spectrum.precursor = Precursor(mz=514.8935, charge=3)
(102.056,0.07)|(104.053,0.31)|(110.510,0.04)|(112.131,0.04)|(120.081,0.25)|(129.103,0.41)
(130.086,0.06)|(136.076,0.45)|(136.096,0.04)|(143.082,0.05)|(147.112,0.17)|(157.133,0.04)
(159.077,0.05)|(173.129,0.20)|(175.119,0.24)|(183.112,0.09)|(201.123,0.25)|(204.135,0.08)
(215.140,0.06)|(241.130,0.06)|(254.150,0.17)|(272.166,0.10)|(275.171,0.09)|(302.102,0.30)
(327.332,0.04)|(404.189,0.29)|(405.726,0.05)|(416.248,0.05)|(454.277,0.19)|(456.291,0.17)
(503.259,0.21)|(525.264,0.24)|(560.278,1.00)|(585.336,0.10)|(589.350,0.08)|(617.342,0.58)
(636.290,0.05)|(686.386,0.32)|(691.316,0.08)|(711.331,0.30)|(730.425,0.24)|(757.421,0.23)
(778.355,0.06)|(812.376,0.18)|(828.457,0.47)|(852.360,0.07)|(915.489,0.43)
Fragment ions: 175.119 y1 +R | 404.189 y3 +ND | 503.259 y4 +V | 560.278 y5 +G | 691.316 y6 +M | 778.355 y7 +S | 636.290 b5 | 852.360 b7 +ES | 102.056 imm. E | 104.053 imm. M | 120.081 imm. F
Best candidate: MKNFDESMGVNDR (0.99)
Modified residues: none
Theoretical neutral mass: 1541.6603 Da
Intensity explained: 29%
Bond coverage: 7 of 12
Protein: Bifunctional protein GlmU (glmU, A0A3S6QMT3)
Organism: Liquorilactobacillus hordei
Measured neutral mass: 1541.659 Da

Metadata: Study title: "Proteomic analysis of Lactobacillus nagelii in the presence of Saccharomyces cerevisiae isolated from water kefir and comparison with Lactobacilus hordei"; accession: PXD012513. Recorded for this sample: organism: Liquorilactobacillus hordei; strain: TMW 1.1822; material: whole culture cells; treatment: none (single culture); time: 10 hour; medium: water kefir medium. The sample was digested using trypsin. The fragmentation method was HCD, and the measurements were made on Q Exactive HF.